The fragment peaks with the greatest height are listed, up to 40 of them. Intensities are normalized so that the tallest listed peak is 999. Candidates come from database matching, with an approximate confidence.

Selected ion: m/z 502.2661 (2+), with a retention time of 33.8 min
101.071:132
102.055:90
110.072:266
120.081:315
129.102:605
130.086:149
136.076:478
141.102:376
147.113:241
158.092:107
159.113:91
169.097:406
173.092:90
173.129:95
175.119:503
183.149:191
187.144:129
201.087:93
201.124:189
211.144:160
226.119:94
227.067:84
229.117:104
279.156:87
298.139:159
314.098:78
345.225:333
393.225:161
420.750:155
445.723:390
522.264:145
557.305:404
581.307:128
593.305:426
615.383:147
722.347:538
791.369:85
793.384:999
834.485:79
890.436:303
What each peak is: 175.119 y1+ +R, 393.225 y3+ +AF, 522.264 y4+ +E, 593.305 y5+ +A, 722.347 y6+ +E, 793.384 y7+ +A, 890.436 y8+ +P, 445.723 y8++, 211.144 b2+ +LP, 158.092 y1-NH3+, 183.149 a2+, 141.102 internal PA-CO, 169.097 internal PA, 173.092 internal AE-CO, 201.087 internal AE, 298.139 internal PAE, 102.055 immonium E, 120.081 immonium F
Peptide candidates:
1. LPAEAEAFR - confident
Molecular formula: C45H70N12O14 | Precursor error: +4.2 ppm | Bond coverage: 7 of 8 | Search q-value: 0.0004 | From protein: Flotillin-2 (Flo2, O61492) | Position in protein: 301-309

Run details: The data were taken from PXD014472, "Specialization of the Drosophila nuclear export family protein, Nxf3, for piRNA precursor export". The sample was taken from Drosophila melanogaster. The sample: strain: w1118; material: ovary; genotype: wild type (control); time: 3-5 days old; treatment: Nxf3 immunoprecipitation; extract: anti-Nxf3 immunoprecipitate, on-bead trypsin digest. The enzyme used for digestion was trypsin. The instrument was Q Exactive HF, and the fragmentation method was HCD.